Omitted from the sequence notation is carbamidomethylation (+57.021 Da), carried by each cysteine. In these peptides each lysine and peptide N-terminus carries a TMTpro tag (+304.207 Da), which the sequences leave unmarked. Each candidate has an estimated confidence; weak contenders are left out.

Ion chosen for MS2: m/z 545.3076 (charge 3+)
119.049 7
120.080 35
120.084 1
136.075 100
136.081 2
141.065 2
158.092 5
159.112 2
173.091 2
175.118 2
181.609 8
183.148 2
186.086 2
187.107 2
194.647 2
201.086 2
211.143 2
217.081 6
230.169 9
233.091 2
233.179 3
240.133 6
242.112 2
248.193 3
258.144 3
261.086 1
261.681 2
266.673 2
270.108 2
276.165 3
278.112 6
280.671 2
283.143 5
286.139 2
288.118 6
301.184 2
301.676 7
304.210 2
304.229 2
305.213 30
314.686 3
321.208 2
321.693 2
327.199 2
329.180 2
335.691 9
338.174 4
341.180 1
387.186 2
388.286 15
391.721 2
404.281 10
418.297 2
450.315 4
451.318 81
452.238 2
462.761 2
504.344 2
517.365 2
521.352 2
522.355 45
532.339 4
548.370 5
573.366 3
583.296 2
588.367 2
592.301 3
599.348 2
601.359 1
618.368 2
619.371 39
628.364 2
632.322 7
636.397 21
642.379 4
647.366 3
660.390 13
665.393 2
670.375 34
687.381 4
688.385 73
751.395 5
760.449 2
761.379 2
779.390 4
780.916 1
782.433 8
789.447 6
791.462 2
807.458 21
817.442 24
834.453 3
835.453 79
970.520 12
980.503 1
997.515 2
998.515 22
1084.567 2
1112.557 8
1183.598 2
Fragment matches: {"immonium F": 120.080, "y2^2+": 261.681, "cleaved tag": 305.213, "b1": 418.297, "y1": 451.318, "y2-H2O": 504.344, "y2": 522.355, "b3": 636.397, "y6-H2O": 980.503, "y6": 998.515, "a7": 1084.567, "b7": 1112.557, "b8": 1183.598}
Candidates, best first:
#1 LFAMDTEAK - 75%

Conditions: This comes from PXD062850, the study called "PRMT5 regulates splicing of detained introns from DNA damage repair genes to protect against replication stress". The sample was sourced from Homo sapiens. Conditions of this sample: material: Merkel cell carcinoma cells. Digested with trypsin. The spectra come from Orbitrap Eclipse, and fragmentation was by HCD.